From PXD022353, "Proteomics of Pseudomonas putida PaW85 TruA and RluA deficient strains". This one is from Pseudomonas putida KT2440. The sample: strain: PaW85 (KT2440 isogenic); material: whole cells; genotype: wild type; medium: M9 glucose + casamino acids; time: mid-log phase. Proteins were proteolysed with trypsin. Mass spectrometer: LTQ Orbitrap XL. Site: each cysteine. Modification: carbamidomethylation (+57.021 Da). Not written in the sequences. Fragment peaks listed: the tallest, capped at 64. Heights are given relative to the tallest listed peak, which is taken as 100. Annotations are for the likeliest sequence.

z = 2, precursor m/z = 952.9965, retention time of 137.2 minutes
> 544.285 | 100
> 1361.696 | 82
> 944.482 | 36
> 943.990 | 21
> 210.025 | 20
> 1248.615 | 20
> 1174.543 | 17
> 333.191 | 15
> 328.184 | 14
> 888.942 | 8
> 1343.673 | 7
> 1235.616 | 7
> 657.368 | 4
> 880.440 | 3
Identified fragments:
333.191 → y2
544.285 → y4
657.368 → y5
1248.615 → b11
1361.696 → b12
943.990 → p-H2O++
944.482 → p-NH3++
Best candidate: AGVYEELDRSKLPNWK
Match confidence: low, 60%
Other contenders: anything else (low, 40%)
Neutral mass: 1903.978 Da